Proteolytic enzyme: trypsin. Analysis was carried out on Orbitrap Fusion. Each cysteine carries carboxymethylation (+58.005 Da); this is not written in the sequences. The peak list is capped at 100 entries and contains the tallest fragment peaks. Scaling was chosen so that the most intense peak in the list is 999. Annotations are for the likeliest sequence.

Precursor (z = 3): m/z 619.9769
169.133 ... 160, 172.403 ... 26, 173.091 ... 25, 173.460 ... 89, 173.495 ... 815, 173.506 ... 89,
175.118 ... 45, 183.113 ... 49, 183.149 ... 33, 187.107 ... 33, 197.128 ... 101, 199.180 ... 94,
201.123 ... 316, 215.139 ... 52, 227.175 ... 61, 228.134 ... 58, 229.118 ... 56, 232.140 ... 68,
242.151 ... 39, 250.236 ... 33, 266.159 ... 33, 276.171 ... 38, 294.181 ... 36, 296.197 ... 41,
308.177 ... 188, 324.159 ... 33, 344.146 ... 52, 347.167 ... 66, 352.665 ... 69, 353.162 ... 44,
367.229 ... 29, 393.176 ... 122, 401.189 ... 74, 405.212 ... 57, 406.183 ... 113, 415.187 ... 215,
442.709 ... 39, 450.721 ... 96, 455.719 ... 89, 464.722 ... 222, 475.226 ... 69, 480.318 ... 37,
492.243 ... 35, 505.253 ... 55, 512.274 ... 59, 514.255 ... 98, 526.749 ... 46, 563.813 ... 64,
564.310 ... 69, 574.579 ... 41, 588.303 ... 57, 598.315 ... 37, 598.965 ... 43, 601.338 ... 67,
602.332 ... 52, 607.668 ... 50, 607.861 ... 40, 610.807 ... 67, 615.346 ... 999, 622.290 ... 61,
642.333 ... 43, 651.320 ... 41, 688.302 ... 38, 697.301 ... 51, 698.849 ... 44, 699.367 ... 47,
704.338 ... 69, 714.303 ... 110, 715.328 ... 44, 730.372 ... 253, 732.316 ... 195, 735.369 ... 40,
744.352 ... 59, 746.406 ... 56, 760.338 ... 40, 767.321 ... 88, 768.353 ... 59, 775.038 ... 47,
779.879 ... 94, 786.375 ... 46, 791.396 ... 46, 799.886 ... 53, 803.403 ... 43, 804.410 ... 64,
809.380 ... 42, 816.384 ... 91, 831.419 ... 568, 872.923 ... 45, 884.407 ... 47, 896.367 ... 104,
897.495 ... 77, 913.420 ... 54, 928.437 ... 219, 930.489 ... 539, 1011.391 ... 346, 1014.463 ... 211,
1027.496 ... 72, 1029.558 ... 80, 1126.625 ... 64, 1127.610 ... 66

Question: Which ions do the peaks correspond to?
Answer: 169.133 int. PV-CO, 175.118 y(1), 183.113 int. VT-H2O, 197.128 int. PV, 201.123 int. VT, 215.139 int. IT, 266.159 b(2), 296.197 int. PVV, 308.177 y(5)++, 405.212 y(3), 406.183 b(7)-H2O++, 415.187 b(7)++, 455.719 b(8)-H2O++, 464.722 b(8)++, 505.253 b(9)-H2O++, 512.274 int. PVVTD, 514.255 b(9)++, 563.813 y(10)++, 564.310 y(10)++ M+1, 598.315 y(5)-NH3, 615.346 y(5), 622.290 b(11)++, 714.303 b(6)-H2O, 730.372 y(6), 732.316 b(6), 831.419 y(7), 928.437 b(8), 930.489 y(8), 1027.496 b(9), 1029.558 y(9), 1126.625 y(10)

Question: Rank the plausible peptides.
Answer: HKGCFTPVVTDPITER - firm, 99%